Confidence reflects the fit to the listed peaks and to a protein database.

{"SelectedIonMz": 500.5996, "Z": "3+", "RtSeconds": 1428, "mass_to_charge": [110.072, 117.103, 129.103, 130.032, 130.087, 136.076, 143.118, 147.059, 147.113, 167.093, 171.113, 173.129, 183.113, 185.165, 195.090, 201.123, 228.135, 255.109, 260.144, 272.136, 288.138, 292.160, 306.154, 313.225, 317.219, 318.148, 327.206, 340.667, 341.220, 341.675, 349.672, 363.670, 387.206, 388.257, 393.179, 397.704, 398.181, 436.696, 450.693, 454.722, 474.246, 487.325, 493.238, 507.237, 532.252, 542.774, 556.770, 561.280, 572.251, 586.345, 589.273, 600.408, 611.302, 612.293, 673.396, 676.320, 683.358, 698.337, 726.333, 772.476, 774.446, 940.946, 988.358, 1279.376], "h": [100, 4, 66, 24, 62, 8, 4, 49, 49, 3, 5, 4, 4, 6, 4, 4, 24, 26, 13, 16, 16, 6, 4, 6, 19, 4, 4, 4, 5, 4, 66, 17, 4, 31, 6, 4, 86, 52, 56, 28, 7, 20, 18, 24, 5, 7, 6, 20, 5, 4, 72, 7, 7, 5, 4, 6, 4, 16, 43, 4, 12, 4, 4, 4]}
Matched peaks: y1 = 147.113; y3 = 317.219; y4 = 388.257; y5 = 487.325; y6 = 600.408; b2 = 272.136; b4 = 532.252; b5 = 589.273; b6 = 726.333; b6(2+) = 363.670; b7(2+) = 450.693; b8(2+) = 507.237; b9(2+) = 556.770; y1-H2O = 129.103; y1-NH3 = 130.087; b2-NH3 = 255.109; b5-NH3 = 572.251; a5 = 561.280; a6 = 698.337; internal VA-CO = 143.118; internal GH-CO = 167.093; internal VA = 171.113; internal GH = 195.090; internal VAG = 228.135; internal C[Propionamide]L-CO = 260.144; internal C[Propionamide]L = 288.138; internal PYG = 318.148; internal LVAG = 341.220; internal C[Propionamide]LV = 387.206; internal RPYG = 474.246; imm. H = 110.072; imm. Y = 136.076
Best hit: DRPYGHC[Propionamide]LVAGLK
ID confidence: very likely
Lower-ranked matches: none found
Modifications: propionamide on C7; Molecular formula: C66H106N20O18S; Theoretical neutral mass: 1498.7715 Da; Bonds covered: 9 of 12; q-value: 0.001; Stretches of unproven order: D1-R2, P3-Y4, G11-L12

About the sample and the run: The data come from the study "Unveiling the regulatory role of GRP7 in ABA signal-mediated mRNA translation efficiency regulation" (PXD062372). The sample under study is from Arabidopsis thaliana. Recorded for this sample: material: seedlings, 3 days old; strain: Col-0; genotype: pACTIN2::FLAG-eL18y transgenic; extract: anti-FLAG immunoprecipitate; method: in-gel digest, nanoLC-MS/MS Q Exactive. Protein digestion was performed with trypsin. Fragmentation by HCD.